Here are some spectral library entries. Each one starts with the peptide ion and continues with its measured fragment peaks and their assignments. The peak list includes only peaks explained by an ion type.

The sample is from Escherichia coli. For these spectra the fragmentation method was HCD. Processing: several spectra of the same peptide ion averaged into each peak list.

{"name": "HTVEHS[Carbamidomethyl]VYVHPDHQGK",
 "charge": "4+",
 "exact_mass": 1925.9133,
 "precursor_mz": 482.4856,
 "mass": [136.076,147.113,186.124,204.134,239.114,302.645,314.184,315.167,341.171,374.672,400.192,415.205,415.701,424.206,449.216,467.228,468.225,469.255,477.982,478.228,496.732,505.738,584.278,597.291,662.325,663.325,681.331],
 "intensity": [48.7,39.9,24.9,35.6,29.8,29.6,22.7,25.5,54.6,19.7,27.0,24.8,17.5,36.6,27.3,63.0,24.4,35.4,26.2,42.9,24.7,53.7,19.9,16.6,19.1,23.5,100.0],
 "assignment": ["imm. Y","y1","y2-H2O","y2","b2","b5^2","y3-H2O","y3-NH3","y6^2","b6^2","internal YVH","b7-H2O^2","b7-H2O^2+i","b7^2","b4-H2O","b4","b4+i","y4","p-H2O^4","p-NH3^4","b8-H2O^2","b8^2","y5","y15^3","y11^2","y6-H2O","y6"]}
How sure: 99%